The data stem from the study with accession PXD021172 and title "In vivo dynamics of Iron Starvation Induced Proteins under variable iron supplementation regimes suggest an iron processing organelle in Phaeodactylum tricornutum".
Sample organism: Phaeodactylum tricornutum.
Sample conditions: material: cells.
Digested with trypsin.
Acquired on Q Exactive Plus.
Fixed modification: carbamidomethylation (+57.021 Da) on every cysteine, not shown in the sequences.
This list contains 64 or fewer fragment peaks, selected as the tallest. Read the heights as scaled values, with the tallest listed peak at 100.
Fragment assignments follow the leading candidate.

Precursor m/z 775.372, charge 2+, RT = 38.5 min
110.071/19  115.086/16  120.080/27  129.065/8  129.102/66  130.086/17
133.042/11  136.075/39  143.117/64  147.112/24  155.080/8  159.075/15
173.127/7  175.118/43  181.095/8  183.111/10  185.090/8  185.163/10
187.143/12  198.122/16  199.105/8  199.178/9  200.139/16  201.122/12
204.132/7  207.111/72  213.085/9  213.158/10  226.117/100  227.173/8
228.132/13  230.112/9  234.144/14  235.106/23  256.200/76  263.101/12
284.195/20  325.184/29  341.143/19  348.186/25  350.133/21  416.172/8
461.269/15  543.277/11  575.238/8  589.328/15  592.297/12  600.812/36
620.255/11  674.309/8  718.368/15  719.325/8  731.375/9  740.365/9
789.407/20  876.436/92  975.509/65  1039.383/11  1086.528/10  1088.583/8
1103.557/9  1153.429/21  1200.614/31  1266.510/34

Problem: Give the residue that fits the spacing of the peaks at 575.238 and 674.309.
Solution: The gap equals 99.071 and corresponds to valine (V), which has a residue mass of 99.068.

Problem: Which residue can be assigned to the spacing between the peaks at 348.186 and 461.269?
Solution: That is a gap of 113.083, so it matches leucine or isoleucine (L/I) (residue mass 113.084).

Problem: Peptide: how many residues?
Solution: Residues: 14.

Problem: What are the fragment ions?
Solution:
mz,ion
147.11,y1
234.14,y2
348.19,y3
461.27,y4
589.33,y5
718.37,y6
789.41,y7
876.44,y8
975.51,y9
1103.56,y10
1200.61,y11
600.81,y11^2+
235.11,b2
350.13,b3
575.24,b5
674.31,b6
129.10,y1-H2O
130.09,y1-NH3
1086.53,y10-NH3
543.28,y10-H2O^2+
592.30,y11-NH3^2+
207.11,a2
159.08,internal SA
185.09,internal DP-CO
198.12,internal PQ-CO
200.14,internal QV-CO
213.09,internal DP
226.12,internal PQ
228.13,internal QV
263.10,internal FD
325.18,internal PQV
341.14,internal DPQ
416.17,internal SAEQ
120.08,imm. F

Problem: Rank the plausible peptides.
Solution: {"SFDPQVSAEQLNSK": "90%"}

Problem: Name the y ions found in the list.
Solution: y1, y2, y3, y4, y5, y6, y7, y8, y9, y10 and y11.

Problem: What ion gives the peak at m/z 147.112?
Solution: The signal at m/z 147.112 is annotated y1: the last residue (K), charge 1+.